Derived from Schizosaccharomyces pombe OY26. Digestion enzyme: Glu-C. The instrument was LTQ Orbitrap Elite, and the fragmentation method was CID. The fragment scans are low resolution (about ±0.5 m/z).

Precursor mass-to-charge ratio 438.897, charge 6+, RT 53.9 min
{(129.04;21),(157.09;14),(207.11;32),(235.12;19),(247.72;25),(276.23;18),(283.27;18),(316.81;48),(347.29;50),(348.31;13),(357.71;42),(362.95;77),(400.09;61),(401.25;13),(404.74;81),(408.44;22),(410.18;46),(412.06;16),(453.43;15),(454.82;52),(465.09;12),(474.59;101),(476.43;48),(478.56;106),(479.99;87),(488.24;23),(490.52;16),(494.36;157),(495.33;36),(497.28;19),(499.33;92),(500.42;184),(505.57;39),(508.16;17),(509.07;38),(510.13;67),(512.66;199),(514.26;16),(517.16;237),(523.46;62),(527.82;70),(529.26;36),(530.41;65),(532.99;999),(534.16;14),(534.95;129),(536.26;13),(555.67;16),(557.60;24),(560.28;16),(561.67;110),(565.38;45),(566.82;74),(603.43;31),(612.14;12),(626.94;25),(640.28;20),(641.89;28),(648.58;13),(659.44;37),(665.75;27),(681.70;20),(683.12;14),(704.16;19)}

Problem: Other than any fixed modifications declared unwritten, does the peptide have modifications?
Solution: No modifications to list.

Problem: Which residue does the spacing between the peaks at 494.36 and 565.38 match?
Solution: The difference is 71.02, which corresponds to alanine (A), residue mass 71.04.

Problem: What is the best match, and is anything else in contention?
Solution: AYAKIREDPSFQKSGKDAAAFKAE (confidence 0.99)

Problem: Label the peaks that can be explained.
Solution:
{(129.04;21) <?>,(157.09;14) <?>,(207.11;32) <a(2)>,(235.12;19) <?>,(247.72;25) <?>,(276.23;18) <?>,(283.27;18) <?>,(316.81;48) <?>,(347.29;50) <y(3)>,(348.31;13) <?>,(357.71;42) <?>,(362.95;77) <?>,(400.09;61) <?>,(401.25;13) <?>,(404.74;81) <?>,(408.44;22) <?>,(410.18;46) <?>,(412.06;16) <?>,(453.43;15) <?>,(454.82;52) <?>,(465.09;12) <?>,(474.59;101) <b(8)²⁺>,(476.43;48) <?>,(478.56;106) <?>,(479.99;87) <?>,(488.24;23) <?>,(490.52;16) <?>,(494.36;157) <y(4)>,(495.33;36) <y(4) 13C>,(497.28;19) <?>,(499.33;92) <?>,(500.42;184) <y(14)³⁺>,(505.57;39) <?>,(508.16;17) <?>,(509.07;38) <?>,(510.13;67) <?>,(512.66;199) <b(13)³⁺>,(514.26;16) <?>,(517.16;237) <?>,(523.46;62) <?>,(527.82;70) <?>,(529.26;36) <?>,(530.41;65) <b(5)-NH3>,(532.99;999) <?>,(534.16;14) <?>,(534.95;129) <?>,(536.26;13) <?>,(555.67;16) <?>,(557.60;24) <?>,(560.28;16) <?>,(561.67;110) <y(16)³⁺>,(565.38;45) <y(5)>,(566.82;74) <?>,(603.43;31) <?>,(612.14;12) <?>,(626.94;25) <?>,(640.28;20) <?>,(641.89;28) <?>,(648.58;13) <?>,(659.44;37) <?>,(665.75;27) <?>,(681.70;20) <?>,(683.12;14) <?>,(704.16;19) <?>}

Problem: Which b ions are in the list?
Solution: b8 and b13.